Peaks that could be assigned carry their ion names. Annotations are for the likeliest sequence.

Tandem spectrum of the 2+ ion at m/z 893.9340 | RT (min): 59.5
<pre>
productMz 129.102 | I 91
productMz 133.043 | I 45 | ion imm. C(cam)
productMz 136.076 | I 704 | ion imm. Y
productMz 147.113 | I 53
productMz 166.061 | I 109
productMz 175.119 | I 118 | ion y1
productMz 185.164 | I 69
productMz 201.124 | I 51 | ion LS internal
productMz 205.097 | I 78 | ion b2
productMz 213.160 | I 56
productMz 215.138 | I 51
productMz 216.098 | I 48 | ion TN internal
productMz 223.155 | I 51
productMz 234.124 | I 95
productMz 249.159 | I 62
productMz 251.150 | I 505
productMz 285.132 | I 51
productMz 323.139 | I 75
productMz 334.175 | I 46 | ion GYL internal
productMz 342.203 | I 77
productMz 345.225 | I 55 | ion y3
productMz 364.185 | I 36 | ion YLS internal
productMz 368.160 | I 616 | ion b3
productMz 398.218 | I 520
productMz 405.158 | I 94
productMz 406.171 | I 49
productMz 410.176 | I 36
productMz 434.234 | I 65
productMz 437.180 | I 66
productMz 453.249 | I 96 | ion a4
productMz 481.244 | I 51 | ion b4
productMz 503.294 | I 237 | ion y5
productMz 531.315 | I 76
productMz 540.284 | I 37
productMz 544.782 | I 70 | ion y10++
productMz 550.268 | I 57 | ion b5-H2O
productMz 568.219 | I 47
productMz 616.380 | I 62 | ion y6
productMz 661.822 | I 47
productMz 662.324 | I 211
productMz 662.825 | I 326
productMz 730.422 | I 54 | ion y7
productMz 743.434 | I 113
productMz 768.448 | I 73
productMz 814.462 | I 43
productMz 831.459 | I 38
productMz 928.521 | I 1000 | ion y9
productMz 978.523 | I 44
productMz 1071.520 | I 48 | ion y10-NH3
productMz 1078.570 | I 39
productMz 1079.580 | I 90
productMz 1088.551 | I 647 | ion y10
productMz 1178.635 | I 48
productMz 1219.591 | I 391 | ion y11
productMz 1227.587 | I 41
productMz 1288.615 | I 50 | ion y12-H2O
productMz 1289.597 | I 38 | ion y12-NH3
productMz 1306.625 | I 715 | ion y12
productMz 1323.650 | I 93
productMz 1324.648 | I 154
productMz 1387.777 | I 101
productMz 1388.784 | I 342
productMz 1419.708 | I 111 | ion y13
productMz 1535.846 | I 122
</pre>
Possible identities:
#1 FGYLSMC[Carbamidomethyl]PTNIGTGIR, 99%
Calculated mass: 1785.8542 Da; Precursor error: -0.4 ppm; Intensity explained: 56%; Backbone bonds with an ion: 11 of 15; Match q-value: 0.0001
Looks chimeric with: IHFPLVTYAPVISAEK (2+), giving y1 147.113, b2 251.150, b3 398.218, y7 743.434, y8 814.462, y13 1387.777

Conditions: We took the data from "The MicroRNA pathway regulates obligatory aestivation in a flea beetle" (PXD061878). In terms of species, the sample is from Psylliodes chrysocephalus. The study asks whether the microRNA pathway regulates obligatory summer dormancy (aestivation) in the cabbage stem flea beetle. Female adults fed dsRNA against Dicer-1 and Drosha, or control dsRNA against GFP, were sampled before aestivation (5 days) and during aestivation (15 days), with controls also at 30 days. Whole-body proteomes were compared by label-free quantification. Sample details: material: whole body, adult females (pool of 4). Cleavage enzyme: trypsin. The fragmentation method was HCD, and the measurements were made on Q Exactive.